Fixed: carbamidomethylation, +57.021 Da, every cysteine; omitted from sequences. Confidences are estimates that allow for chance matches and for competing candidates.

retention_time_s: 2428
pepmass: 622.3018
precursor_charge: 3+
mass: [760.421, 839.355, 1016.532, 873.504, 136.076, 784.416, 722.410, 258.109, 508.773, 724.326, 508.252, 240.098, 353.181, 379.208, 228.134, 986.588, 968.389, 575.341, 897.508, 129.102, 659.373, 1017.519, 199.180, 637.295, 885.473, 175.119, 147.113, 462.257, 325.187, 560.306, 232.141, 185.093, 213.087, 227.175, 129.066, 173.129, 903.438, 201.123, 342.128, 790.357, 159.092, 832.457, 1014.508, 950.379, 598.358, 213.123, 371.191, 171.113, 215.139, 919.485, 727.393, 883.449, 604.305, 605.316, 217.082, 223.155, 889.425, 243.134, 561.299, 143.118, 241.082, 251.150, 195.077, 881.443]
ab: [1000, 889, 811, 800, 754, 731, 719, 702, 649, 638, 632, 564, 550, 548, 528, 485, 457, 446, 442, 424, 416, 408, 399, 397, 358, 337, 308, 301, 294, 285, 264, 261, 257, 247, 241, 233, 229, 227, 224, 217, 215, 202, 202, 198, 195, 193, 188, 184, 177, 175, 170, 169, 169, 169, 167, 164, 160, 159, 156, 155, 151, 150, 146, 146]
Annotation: 175.119 [y1], 232.141 [y2], 379.208 [y3], 508.252 [y4], 637.295 [y5], 724.326 [y6], 839.355 [y7], 968.389 [y8], 598.358 [b5], 727.393 [b6], 784.416 [b7], 897.508 [b8], 950.379 [y8-H2O]
Proposed peptide: KLENLEGLEDSEQ[+0.9840]FGR, probability 99%
Elemental formula: C79H125N21O31 | Precursor error: -0.8 ppm | Source protein: Glucose-methanol-choline oxidoreductase N-terminal domain-containing protein (PSYICH_LOCUS9199, A0A9P0CQW4) | Organism: Psylliodes chrysocephalus | Neutral mass: 1863.884 Da

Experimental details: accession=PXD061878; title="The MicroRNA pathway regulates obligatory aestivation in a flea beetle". Biological source: Psylliodes chrysocephalus. Digestion of the proteins employed trypsin. The instrument in this experiment was Q Exactive; ions were fragmented by HCD.